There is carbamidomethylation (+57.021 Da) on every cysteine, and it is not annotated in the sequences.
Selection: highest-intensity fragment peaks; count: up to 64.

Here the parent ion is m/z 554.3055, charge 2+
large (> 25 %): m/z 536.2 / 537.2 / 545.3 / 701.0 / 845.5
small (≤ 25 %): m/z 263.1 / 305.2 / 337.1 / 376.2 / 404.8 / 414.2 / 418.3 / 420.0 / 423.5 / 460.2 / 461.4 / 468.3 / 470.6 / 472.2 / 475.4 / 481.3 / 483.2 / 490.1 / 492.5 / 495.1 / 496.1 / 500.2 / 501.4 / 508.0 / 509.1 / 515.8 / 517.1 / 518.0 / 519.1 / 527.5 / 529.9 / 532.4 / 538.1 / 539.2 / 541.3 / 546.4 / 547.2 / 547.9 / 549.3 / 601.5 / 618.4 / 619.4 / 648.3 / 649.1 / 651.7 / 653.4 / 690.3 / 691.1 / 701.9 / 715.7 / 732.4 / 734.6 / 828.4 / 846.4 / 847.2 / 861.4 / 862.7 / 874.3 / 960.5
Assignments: 305.2 is y3+, 418.3 is y4+, 618.4 is y6+, 732.4 is y7+, 845.5 is y8+, 960.5 is y9+, 263.1 is b2+, 376.2 is b3+, 490.1 is b4+, 690.3 is b6+, 472.2 is b4-H2O+, 545.3 is p-H2O++, 619.4 is y6+ iso1, 846.4 is y8+ iso1
Match: FDINTVIASK, 99%
PTMs: none
Chemical formula: C50H82N12O16
Calculated mass: 1106.5972 Da
Intensity explained: 38%
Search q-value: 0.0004
Species: Ceratopteris richardii
Measured neutral mass: 1106.596 Da

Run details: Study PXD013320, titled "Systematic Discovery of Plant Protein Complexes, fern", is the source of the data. The sample was taken from Ceratopteris richardii. Sample conditions: run type: fraction series; material: frond extract; extract: native extract, size exclusion chromatography. For digestion, trypsin was used. Mass spectrometer: Orbitrap Fusion. Fragment tolerance: 0.5 m/z.